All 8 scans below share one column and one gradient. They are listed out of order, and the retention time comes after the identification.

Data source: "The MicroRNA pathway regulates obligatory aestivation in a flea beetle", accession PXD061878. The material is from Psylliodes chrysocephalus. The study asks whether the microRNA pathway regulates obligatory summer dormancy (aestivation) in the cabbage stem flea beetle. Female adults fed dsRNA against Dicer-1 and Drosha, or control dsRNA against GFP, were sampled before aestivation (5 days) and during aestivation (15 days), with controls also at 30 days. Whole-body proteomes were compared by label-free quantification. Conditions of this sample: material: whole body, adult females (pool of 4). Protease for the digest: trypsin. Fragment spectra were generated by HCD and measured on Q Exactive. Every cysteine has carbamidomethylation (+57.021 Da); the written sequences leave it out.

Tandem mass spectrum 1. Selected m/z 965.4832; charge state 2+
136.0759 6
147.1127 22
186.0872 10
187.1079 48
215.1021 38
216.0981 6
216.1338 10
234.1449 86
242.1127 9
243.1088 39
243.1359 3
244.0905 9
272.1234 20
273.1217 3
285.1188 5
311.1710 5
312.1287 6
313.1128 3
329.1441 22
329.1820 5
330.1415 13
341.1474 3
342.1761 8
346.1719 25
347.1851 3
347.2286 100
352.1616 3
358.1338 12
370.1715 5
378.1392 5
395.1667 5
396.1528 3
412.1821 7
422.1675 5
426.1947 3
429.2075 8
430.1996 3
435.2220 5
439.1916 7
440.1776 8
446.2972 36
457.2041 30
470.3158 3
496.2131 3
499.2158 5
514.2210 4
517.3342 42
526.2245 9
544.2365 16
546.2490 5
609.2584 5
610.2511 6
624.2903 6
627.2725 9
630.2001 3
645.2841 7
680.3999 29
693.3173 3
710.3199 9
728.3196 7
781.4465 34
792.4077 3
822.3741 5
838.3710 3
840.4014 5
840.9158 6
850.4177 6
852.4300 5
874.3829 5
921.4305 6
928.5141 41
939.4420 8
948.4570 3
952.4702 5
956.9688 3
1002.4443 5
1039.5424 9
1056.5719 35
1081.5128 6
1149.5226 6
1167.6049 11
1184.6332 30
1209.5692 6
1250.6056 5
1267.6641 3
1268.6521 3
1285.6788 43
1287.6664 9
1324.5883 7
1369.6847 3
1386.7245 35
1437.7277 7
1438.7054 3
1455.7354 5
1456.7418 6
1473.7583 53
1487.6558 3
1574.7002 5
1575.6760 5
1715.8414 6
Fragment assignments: 147.1127 -> y1 +K, 234.1449 -> y2 +S, 347.2286 -> y3 +I, 446.2972 -> y4 +V, 517.3342 -> y5 +A, 680.3999 -> y6 +Y, 781.4465 -> y7 +T, 928.5141 -> y8 +F, 1056.5719 -> y9 +Q, 1184.6332 -> y10 +Q, 1285.6788 -> y11 +T, 1386.7245 -> y12 +T, 1473.7583 -> y13 +S, 215.1021 -> b2 +DV, 272.1234 -> b3 +G, 329.1441 -> b4 +G, 457.2041 -> b5 +Q, 544.2365 -> b6 +S, 645.2841 -> b7 +T, 874.3829 -> b9 +TQ, 1002.4443 -> b10 +Q, 1149.5226 -> b11 +F, 216.1338 -> y2-H2O, 1039.5424 -> y9-NH3, 1167.6049 -> y10-NH3, 1267.6641 -> y11-H2O, 1268.6521 -> y11-NH3, 1455.7354 -> y13-H2O, 1456.7418 -> y13-NH3, 792.4077 -> y14-H2O++, 439.1916 -> b5-H2O, 440.1776 -> b5-NH3, 526.2245 -> b6-H2O, 627.2725 -> b7-H2O, 728.3196 -> b8-H2O, 187.1079 -> a2, 429.2075 -> a5, 956.9688 -> precursor-NH3++, 186.0872 -> internal GQ, 216.0981 -> internal QS, 243.1088 -> internal GGQ, 273.1217 -> internal GQS, 330.1415 -> internal GGQS, 342.1761 -> internal VGGQ, 435.2220 -> internal TYAV, 136.0759 -> imm Y
Top candidate: DVGGQSTTQQFTYAVISK
Estimated probability: 99%
RT (min): 51.1

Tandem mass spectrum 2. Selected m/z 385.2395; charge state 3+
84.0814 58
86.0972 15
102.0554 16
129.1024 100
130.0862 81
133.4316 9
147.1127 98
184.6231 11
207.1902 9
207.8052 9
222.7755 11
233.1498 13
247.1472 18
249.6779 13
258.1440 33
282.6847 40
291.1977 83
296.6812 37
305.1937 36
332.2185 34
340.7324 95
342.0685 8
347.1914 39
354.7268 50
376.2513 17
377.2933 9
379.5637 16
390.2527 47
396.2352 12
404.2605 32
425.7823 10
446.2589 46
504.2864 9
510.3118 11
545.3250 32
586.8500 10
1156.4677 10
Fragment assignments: 147.1127 -> y1 +K, 347.1914 -> y3 +AE, 446.2589 -> y4 +V, 545.3250 -> y5 +V, 510.3118 -> b4, 305.1937 -> b5++ +V, 354.7268 -> b6++ +V, 404.2605 -> b7++ +V, 129.1024 -> y1-H2O, 130.0862 -> y1-NH3, 258.1440 -> y2-H2O, 247.1472 -> b4-NH3++, 296.6812 -> b5-NH3++, 379.5637 -> precursor-NH3+++, 84.0814 -> imm K-NH3, 102.0554 -> imm E
Top candidate: RKPQVVVAEK
Estimated probability: 99%
RT (min): 14.5

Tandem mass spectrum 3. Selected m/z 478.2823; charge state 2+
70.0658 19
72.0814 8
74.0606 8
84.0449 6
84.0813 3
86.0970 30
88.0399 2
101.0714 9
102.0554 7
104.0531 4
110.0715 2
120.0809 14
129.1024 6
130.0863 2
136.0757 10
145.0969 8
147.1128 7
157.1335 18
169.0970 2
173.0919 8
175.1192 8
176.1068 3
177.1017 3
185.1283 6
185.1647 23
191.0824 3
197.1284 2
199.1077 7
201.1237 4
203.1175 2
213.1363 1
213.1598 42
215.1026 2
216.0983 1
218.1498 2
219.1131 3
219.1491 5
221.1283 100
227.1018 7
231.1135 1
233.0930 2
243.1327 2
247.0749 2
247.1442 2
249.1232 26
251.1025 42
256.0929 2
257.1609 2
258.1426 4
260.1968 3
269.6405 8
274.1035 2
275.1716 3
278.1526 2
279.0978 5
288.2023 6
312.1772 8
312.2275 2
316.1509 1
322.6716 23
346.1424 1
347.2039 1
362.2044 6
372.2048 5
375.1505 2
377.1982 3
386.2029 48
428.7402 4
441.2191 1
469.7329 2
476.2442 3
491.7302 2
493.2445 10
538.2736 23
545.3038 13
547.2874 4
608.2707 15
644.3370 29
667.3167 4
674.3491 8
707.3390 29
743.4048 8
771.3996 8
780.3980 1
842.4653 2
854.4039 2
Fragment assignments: 175.1192 -> y1 +R, 347.2039 -> y3 +AT, 476.2442 -> y4 +E, 547.2874 -> y5 +A, 644.3370 -> y6 +P, 322.6716 -> y6++, 743.4048 -> y7 +V, 372.2048 -> y7++, 842.4653 -> y8 +V, 213.1598 -> b2 +IV, 312.2275 -> b3 +V, 185.1647 -> a2, 70.0658 -> imm P, 72.0814 -> imm V, 74.0606 -> imm T, 84.0449 -> imm E-H2O, 86.0970 -> imm L/I, 102.0554 -> imm E
Top candidate: IVVPAEATR
Estimated probability: 99%
Likely co-fragmented peptide: TFVDMSQK, 2+, precursor 478.23. Ions: 147.1128 -> y1, 249.1232 -> b2, 275.1716 -> y2, 362.2044 -> y3, 493.2445 -> y4, 608.2707 -> y5, 707.3390 -> y6, 854.4039 -> y7
RT (min): 23.1

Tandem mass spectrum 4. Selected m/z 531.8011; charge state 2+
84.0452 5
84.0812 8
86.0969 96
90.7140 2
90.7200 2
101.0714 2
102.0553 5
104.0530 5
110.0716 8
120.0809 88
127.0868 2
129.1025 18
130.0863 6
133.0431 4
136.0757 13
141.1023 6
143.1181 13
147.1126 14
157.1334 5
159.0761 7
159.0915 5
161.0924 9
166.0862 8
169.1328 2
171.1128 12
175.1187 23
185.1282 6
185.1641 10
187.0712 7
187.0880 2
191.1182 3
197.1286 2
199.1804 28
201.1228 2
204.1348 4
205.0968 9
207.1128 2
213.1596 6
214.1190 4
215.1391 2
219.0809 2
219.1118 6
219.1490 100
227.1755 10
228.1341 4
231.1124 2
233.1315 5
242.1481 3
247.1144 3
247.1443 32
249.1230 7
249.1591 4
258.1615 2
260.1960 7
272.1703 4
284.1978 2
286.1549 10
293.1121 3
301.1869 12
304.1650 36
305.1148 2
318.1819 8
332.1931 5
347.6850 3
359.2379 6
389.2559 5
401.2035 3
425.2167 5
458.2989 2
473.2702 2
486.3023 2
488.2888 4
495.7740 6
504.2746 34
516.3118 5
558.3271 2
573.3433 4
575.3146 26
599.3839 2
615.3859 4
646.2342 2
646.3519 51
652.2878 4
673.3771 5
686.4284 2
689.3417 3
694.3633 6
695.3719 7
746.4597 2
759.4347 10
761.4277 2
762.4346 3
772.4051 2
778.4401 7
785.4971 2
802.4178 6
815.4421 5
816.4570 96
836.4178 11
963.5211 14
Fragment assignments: 175.1187 -> y1 +R, 359.2379 -> y3 +IA, 646.3519 -> y6 +ASE, 759.4347 -> y7 +L, 816.4570 -> y8 +G, 963.5211 -> y9 +F, 247.1443 -> b2 +VF, 304.1650 -> b3 +G, 488.2888 -> b5 +LA, 575.3146 -> b6 +S, 286.1549 -> b3-H2O, 219.1490 -> a2, 143.1181 -> internal GL-CO, 157.1334 -> internal LA-CO, 159.0761 -> internal AS, 171.1128 -> internal GL, 185.1282 -> internal LA, 205.0968 -> internal FG, 242.1481 -> internal GLA, 318.1819 -> internal FGL, 401.2035 -> internal LASE, 84.0452 -> imm E-H2O, 86.0969 -> imm L/I, 102.0553 -> imm E, 120.0809 -> imm F
Top candidate: VFGLASEIAR
Estimated probability: 99%
RT (min): 42.9

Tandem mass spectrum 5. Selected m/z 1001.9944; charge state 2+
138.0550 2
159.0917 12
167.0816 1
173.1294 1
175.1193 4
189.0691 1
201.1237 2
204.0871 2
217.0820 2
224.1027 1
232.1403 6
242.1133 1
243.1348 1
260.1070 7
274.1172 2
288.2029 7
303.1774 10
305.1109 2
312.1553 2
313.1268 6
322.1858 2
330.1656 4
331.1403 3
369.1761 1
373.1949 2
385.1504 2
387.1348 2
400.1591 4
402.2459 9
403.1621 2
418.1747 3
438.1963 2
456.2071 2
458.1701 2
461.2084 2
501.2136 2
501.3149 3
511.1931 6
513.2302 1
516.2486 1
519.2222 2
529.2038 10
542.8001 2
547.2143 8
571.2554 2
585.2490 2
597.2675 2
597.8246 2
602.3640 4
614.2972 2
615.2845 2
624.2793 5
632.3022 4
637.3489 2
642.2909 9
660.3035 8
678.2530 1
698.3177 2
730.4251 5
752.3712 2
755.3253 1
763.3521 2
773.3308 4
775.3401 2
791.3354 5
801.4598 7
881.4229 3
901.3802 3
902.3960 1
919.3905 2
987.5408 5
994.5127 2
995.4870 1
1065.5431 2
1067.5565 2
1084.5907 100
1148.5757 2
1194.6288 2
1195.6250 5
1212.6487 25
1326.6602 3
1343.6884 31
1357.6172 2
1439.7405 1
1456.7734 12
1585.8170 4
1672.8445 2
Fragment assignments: 175.1193 -> y1 +R, 232.1403 -> y2 +G, 303.1774 -> y3 +A, 402.2459 -> y4 +V, 501.3149 -> y5 +V, 602.3640 -> y6 +T, 730.4251 -> y7 +Q, 801.4598 -> y8 +A, 987.5408 -> y9 +W, 1084.5907 -> y10 +P, 542.8001 -> y10++, 1212.6487 -> y11 +Q, 1343.6884 -> y12 +M, 1456.7734 -> y13 +I, 1585.8170 -> y14 +E, 1672.8445 -> y15 +S, 331.1403 -> b3 +GSW, 418.1747 -> b4 +S, 547.2143 -> b5 +E, 660.3035 -> b6 +I, 791.3354 -> b7 +M, 919.3905 -> b8 +Q, 1067.5565 -> y10-NH3, 1194.6288 -> y11-H2O, 1195.6250 -> y11-NH3, 597.8246 -> y11-H2O++, 1326.6602 -> y12-NH3, 1439.7405 -> y13-NH3, 313.1268 -> b3-H2O, 400.1591 -> b4-H2O, 529.2038 -> b5-H2O, 642.2909 -> b6-H2O, 773.3308 -> b7-H2O, 901.3802 -> b8-H2O, 519.2222 -> a5, 632.3022 -> a6, 173.1294 -> internal TV-CO, 201.1237 -> internal TV, 217.0820 -> internal SE, 243.1348 -> internal EI, 260.1070 -> internal MQ, 274.1172 -> internal SW, 312.1553 -> internal SEI-H2O, 330.1656 -> internal SEI, 385.1504 -> internal WSE-H2O, 403.1621 -> internal WSE, 461.2084 -> internal SEIM, 516.2486 -> internal WSEI, 159.0917 -> imm W
Top candidate: GSWSEIMQPWAQTVVAGR
Estimated probability: 99%
RT (min): 73.9

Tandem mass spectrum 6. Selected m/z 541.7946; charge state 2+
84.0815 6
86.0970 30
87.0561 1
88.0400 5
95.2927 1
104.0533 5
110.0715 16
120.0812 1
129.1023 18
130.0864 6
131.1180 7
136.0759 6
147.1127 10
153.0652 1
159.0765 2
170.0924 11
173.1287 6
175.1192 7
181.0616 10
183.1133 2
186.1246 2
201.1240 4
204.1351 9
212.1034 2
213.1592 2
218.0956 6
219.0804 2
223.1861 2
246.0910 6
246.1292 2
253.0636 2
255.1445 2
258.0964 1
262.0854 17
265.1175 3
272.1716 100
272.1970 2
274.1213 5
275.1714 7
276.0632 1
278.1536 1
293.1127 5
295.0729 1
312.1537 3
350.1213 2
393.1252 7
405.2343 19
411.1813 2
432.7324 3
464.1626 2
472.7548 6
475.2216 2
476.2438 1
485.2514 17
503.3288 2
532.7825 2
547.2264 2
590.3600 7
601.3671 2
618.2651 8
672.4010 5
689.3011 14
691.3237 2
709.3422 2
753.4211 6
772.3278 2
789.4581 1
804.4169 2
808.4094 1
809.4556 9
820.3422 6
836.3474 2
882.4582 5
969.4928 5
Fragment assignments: 147.1127 -> y1 +K, 204.1351 -> y2 +G, 275.1714 -> y3 +A, 601.3671 -> y6 +NLV, 672.4010 -> y7 +A, 809.4556 -> y8 +H, 405.2343 -> y8++, 969.4928 -> y9 +C, 485.2514 -> y9++, 274.1213 -> b2 +LC, 411.1813 -> b3 +H, 709.3422 -> b6 +ANL, 808.4094 -> b7 +V, 129.1023 -> y1-H2O, 130.0864 -> y1-NH3, 186.1246 -> y2-H2O, 246.1292 -> a2, 532.7825 -> precursor-H2O++, 84.0815 -> imm K-NH3, 86.0970 -> imm L/I, 87.0561 -> imm N, 110.0715 -> imm H
Top candidate: LCHANLVAGK
Estimated probability: 99%
RT (min): 16.4

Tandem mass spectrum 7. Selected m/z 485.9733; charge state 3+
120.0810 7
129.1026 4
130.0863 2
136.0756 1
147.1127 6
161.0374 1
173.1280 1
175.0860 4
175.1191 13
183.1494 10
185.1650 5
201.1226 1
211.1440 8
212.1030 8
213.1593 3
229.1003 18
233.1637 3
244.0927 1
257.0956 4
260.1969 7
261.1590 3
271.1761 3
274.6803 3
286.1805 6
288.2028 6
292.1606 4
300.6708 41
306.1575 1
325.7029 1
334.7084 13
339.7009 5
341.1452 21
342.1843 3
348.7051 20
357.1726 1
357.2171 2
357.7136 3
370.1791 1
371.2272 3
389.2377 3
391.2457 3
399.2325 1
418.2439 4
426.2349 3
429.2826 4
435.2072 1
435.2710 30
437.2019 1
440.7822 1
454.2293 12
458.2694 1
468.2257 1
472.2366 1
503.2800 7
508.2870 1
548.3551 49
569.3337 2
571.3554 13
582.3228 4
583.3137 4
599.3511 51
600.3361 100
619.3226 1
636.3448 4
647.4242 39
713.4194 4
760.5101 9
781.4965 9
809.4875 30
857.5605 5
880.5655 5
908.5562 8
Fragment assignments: 175.1191 -> y1 +R, 288.2028 -> y2 +L, 435.2710 -> y3 +F, 548.3551 -> y4 +I, 274.6803 -> y4++, 647.4242 -> y5 +V, 760.5101 -> y6 +L, 857.5605 -> y7 +P, 429.2826 -> y7++, 399.2325 -> b3 +LRE, 599.3511 -> b5 +SL, 348.7051 -> b6++ +P, 809.4875 -> b7 +L, 908.5562 -> b8 +V, 271.1761 -> y2-NH3, 418.2439 -> y3-NH3, 582.3228 -> b5-NH3, 339.7009 -> b6-H2O++, 571.3554 -> a5, 781.4965 -> a7, 880.5655 -> a8, 173.1280 -> internal SL-CO, 183.1494 -> internal LP-CO, 185.1650 -> internal LV-CO, 201.1226 -> internal SL, 211.1440 -> internal LP, 213.1593 -> internal LV, 233.1637 -> internal IF-CO, 261.1590 -> internal IF, 120.0810 -> imm F
Top candidate: LRESLPLVIFLR
Estimated probability: 99%
RT (min): 65.6

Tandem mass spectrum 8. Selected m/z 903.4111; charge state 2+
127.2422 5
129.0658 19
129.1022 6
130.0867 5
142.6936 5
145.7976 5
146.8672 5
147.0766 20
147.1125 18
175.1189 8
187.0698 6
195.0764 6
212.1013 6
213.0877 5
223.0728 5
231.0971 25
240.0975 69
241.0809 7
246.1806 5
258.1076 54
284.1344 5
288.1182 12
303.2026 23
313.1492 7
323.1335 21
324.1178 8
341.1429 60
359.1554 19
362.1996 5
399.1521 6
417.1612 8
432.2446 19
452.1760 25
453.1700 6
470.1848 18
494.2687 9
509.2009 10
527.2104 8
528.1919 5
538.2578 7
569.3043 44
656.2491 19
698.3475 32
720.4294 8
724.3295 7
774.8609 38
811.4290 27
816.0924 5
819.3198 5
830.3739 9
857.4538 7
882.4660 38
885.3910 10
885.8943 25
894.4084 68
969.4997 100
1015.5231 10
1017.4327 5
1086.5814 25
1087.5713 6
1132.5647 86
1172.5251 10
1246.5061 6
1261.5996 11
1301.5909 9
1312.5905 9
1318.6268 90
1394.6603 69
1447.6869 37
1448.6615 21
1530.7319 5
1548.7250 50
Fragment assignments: 147.1125 -> y1 +K, 246.1806 -> y2 +V, 303.2026 -> y3 +G, 432.2446 -> y4 +E, 569.3043 -> y5 +H, 698.3475 -> y6 +E, 811.4290 -> y7 +L, 882.4660 -> y8 +A, 969.4997 -> y9 +S, 1132.5647 -> y10 +Y, 1261.5996 -> y11 +E, 1318.6268 -> y12 +G, 1548.7250 -> y14 +TE, 774.8609 -> y14++, 258.1076 -> b2 +EQ, 359.1554 -> b3 +T, 129.1022 -> y1-H2O, 130.0867 -> y1-NH3, 1301.5909 -> y12-NH3, 240.0975 -> b2-H2O, 241.0809 -> b2-NH3, 341.1429 -> b3-H2O, 470.1848 -> b4-H2O, 527.2104 -> b5-H2O, 528.1919 -> b5-NH3, 656.2491 -> b6-H2O, 819.3198 -> b7-H2O, 894.4084 -> precursor-H2O++, 187.0698 -> internal EG, 213.0877 -> internal TE-H2O, 231.0971 -> internal TE, 288.1182 -> internal TEG, 417.1612 -> internal TEGE, 453.1700 -> internal EHEG
Top candidate: EQTEGEYSALEHEGVK
Estimated probability: 99%
RT (min): 23.9